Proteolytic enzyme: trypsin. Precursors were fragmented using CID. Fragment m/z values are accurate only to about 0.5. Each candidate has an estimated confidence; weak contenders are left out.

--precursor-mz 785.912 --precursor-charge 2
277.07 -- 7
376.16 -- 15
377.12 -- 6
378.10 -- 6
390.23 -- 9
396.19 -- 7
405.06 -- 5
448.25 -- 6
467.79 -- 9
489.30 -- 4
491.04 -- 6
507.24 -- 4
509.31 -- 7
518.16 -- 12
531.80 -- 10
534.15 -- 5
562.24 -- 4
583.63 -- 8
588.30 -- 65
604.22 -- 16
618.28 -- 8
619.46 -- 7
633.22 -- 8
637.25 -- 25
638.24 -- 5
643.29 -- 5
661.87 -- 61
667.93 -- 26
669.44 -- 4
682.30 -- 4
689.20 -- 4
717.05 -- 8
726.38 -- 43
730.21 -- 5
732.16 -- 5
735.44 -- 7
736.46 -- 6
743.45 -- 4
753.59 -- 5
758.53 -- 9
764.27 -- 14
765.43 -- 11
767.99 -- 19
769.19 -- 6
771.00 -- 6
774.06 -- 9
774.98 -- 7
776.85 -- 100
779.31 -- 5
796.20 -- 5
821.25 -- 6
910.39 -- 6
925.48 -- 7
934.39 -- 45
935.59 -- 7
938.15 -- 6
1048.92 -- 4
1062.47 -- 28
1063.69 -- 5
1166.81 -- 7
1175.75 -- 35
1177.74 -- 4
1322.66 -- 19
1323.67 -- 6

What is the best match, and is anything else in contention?
[+229.1629]-FAGQMGIQLFET
Probability correct: 99%

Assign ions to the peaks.
396.19: y3; 509.31: y4; 637.25: y5; 377.12: b1; 448.25: b2; 633.22: b4; 764.27: b5; 821.25: b6; 934.39: b7; 1062.47: b8; 1175.75: b9; 1322.66: b10; 378.10: y3-H2O; 776.85: p-H2O^2+; 638.24: y5 M+1; 1323.67: b10 M+1

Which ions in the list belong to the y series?
y3, y4 and y5.